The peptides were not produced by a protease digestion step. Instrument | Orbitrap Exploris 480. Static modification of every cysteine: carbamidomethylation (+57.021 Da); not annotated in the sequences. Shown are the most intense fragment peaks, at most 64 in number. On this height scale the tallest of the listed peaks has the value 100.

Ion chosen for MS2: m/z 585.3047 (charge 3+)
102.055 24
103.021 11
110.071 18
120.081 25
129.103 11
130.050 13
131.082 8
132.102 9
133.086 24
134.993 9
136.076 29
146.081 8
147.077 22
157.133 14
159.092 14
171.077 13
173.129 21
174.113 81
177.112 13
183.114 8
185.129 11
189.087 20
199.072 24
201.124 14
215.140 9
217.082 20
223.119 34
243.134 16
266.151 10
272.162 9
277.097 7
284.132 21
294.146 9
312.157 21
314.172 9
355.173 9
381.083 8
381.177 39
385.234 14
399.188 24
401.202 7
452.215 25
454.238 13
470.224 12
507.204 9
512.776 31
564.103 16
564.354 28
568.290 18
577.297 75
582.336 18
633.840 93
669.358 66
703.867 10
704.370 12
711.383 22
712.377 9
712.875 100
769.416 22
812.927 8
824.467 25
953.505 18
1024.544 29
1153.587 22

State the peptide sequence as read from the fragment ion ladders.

The 3+ precursor at m/z 585.3047 corresponds to a neutral mass of 1752.892 Da.

y ions in order from the C-terminus, measured from water plus a proton (19.018):
y1 147.077: +128.059 = Q
y2 284.132: +137.055 = H
y3 355.173: +71.041 = A
y4 454.238: +99.065 = V
y5 582.336: +128.098 = K
y6 711.383: +129.047 = E
y7 824.467: +113.084 = L/I
y8 953.505: +129.038 = E
y9 1024.544: +71.039 = A
y10 1153.587: +129.043 = E
MH+ - last y ion: 600.31 = residues not identified by this step

Combined: {600.31}EAELEKVAHQ. These steps give only the mass of each gap. L = Leu or Ile.

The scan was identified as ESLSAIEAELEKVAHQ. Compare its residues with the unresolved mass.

ESLSAI accounts for the 600.31 gap (calc. 600.312).
Its calculated mass is 1752.889 Da, and the precursor gives 1752.892.

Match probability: 99%
Annotation: a1 102.055, immonium H 110.071, y1-NH3 130.050, y1 147.077, int. AI-CO 157.133, int. SL-CO 173.129, int. SL-H2O 183.114, int. AI 185.129, a2 189.087, b2-H2O 199.072, int. SL 201.124, int. IE-CO 215.140, b2 217.082, int. IE 243.134, int. LSA 272.162, y2 284.132, b3-H2O 312.157, int. AIE 314.172, y3 355.173, b4-H2O 399.188, int. SAIE 401.202, y4 454.238, b5-H2O 470.224, y9²⁺ 512.776, y10-H2O²⁺ 568.290, y10²⁺ 577.297, y5 582.336, y11²⁺ 633.840, y12²⁺ 669.358, y13-H2O²⁺ 703.867, y13-H2O²⁺ isotope 704.370, y6 711.383, y13²⁺ 712.875, y14²⁺ 769.416, y15²⁺ 812.927, y7 824.467, y8 953.505, y9 1024.544, y10 1153.587